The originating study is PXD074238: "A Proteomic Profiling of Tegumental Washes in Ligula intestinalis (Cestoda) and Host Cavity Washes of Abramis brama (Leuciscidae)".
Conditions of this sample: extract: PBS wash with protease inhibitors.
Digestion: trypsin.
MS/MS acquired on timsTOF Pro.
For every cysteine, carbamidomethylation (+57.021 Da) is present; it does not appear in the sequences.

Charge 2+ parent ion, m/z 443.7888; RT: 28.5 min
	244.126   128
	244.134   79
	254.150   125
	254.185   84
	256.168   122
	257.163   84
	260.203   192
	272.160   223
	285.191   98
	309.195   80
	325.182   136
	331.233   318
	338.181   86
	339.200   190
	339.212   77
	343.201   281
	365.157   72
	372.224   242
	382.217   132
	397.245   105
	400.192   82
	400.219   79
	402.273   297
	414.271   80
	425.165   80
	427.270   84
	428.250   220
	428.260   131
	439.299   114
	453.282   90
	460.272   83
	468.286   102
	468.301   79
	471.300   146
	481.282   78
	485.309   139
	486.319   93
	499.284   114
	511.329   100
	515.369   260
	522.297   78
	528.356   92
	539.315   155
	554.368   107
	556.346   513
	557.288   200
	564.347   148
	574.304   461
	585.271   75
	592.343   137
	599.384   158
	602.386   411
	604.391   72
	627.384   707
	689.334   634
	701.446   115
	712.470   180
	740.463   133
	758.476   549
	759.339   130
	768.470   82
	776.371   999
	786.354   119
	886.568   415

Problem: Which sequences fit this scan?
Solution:
1. KGVSLAALK - confident

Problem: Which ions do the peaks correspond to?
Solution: 627.384 (b7); 758.476 (y8); 556.346 (b6); 886.568 (parent); 602.386 (y6); 331.233 (y3); 402.273 (y4); 372.224 (b4); 272.160 (internal SLA); 712.470 (a8); 599.384 (a7); 539.315 (b6-NH3); 485.309 (b5); 740.463 (b8); 254.150 (internal SLA-H2O); 701.446 (y7); 468.286 (b5-NH3); 285.191 (b3)

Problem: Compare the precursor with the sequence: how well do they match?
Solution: Computed m/z 443.7897, giving -1.9 ppm error.

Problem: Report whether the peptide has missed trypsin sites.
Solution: The enzyme failed to cut after K1, giving a count of 1.

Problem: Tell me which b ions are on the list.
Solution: b3, b4, b5, b6, b7 and b8.

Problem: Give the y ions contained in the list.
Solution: y3, y4, y6, y7 and y8.